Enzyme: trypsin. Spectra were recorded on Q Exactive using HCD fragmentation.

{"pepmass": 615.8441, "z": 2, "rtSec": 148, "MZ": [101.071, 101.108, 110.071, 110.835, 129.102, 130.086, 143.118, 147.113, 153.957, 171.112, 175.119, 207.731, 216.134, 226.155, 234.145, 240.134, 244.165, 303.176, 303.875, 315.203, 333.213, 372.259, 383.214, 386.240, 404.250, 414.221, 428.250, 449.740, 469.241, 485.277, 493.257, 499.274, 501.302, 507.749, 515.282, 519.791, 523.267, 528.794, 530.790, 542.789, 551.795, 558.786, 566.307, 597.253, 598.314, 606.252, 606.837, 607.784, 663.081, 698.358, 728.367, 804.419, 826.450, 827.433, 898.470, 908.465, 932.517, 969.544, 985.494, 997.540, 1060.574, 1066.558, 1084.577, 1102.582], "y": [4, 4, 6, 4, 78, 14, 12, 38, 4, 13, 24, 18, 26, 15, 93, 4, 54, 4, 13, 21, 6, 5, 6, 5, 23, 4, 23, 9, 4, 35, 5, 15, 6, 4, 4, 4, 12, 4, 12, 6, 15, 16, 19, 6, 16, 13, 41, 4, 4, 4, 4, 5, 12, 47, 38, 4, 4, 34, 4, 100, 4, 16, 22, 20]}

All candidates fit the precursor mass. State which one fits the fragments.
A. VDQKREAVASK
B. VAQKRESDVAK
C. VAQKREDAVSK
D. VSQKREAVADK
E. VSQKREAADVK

Choice C (VAQKREDAVSK). How many b and y ions match? 10 for A, 9 for B, 18 for C, 6 for D and 6 for E.

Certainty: almost certain
Identified fragments: Q immonium (101.071) | K immonium (101.108) | y1-18 (129.102) | y1-17 (130.086) | a2 (143.118) | y1 (147.113) | b2 (171.112) | y2-18 (216.134) | y2 (234.145) | y3-18 (315.203) | y3 (333.213) | y4-18 (386.240) | y4 (404.250) | b7^2 (414.221) | b8^2 (449.740) | b9^2 (499.274) | y9^2 (530.790) | b10^2 (542.789) | y10^2 (566.307) | precursor-18^2 (606.837) | y7 (804.419) | b7 (827.433) | b8 (898.470) | y8 (932.517) | a9 (969.544) | b9 (997.540) | y9 (1060.574) | b10-18 (1066.558) | b10 (1084.577)